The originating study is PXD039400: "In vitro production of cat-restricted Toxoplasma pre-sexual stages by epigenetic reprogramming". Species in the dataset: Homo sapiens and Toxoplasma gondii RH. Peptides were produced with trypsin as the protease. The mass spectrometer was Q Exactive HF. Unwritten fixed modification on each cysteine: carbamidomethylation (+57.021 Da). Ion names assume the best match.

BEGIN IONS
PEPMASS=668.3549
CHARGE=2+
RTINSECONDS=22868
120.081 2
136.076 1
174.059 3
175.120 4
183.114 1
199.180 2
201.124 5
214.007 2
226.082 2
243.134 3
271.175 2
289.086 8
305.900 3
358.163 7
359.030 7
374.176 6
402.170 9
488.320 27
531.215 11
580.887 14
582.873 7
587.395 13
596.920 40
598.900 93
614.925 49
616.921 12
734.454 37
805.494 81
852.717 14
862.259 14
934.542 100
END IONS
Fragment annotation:
| m/z | ion |
|---|---|
| 175.120 | y1 +R |
| 488.320 | y4 +SLL |
| 587.395 | y5 +V |
| 734.454 | y6 +F |
| 805.494 | y7 +A |
| 934.542 | y8 +E |
| 174.059 | b1 +[Acetyl]-M |
| 289.086 | b2 +D |
| 402.170 | b3 +L |
| 531.215 | b4 +E |
| 271.175 | y2-NH3 |
| 374.176 | a3 |
| 183.114 | internal SL-H2O |
| 201.124 | internal SL |
| 243.134 | internal LE |
| 358.163 | internal DLE |
| 120.081 | Imm-F |
Candidate peptides: {"[Acetyl]-MDLEAFVSLLR": "firm, 99%"}
Mods: acetylation on the N-terminus; Molecular formula: C60H98N14O18S; Monoisotopic mass: 1334.6904 Da; Share of listed intensity explained: 55%; Taxon: Toxoplasma gondii; Residues the ladder does not order: S8-L10